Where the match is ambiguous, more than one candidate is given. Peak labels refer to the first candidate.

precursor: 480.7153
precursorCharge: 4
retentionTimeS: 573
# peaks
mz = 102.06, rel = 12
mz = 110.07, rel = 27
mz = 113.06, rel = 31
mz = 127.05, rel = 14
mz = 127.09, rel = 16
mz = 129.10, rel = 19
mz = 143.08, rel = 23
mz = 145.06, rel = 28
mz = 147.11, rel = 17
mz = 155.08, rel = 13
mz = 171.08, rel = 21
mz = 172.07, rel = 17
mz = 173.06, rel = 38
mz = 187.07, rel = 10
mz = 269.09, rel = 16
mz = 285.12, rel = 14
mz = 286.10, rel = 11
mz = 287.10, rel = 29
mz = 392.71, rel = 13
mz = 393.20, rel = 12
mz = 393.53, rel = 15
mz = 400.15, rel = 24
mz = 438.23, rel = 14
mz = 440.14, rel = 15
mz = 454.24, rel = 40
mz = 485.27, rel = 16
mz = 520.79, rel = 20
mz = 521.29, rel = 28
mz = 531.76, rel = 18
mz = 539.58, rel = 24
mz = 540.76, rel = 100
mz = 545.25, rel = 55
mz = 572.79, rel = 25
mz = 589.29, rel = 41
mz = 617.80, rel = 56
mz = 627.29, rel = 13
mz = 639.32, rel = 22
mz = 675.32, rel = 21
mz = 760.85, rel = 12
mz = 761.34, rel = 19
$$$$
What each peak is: 110.07 -> immonium H | 127.09 -> int GP-CO | 129.10 -> y1-H2O | 143.08 -> int P[Oxidation]G-CO | 145.06 -> a2 | 147.11 -> y1 | 155.08 -> int GP | 171.08 -> int P[Oxidation]G | 172.07 -> int GN | 173.06 -> b2 | 269.09 -> b3-H2O | 285.12 -> int GNP[Oxidation] | 287.10 -> b3 | 393.20 -> y11 3+ | 393.53 -> y11 3+ isotope | 400.15 -> b4 | 440.14 -> b5-NH3 | 454.24 -> y4 | 531.76 -> y10-H2O 2+ | 540.76 -> y10 2+ | 545.25 -> y16 3+ | 589.29 -> y11 2+ | 617.80 -> y12 2+ | 627.29 -> int P[Oxidation]GRDGQ | 639.32 -> y6 | 675.32 -> y13 2+ | 760.85 -> y15 2+ | 761.34 -> y15 2+ isotope
Interpretation: DGNP[Oxidation]GNDGPP[Oxidation]GRDGQP[Oxidation]GHK (confidence 0.75)
Measured neutral mass: 1918.832 Da

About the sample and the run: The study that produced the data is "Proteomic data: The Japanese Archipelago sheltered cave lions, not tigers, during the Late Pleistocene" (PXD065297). Sample details: organism: Panthera tigris; material: bone; setting: modern museum specimen; extract: ammonium bicarbonate extraction, trypsin digestion. The sample was digested using trypsin. The peptide ions were fragmented by HCD; the mass spectrometer was Orbitrap Exploris 480.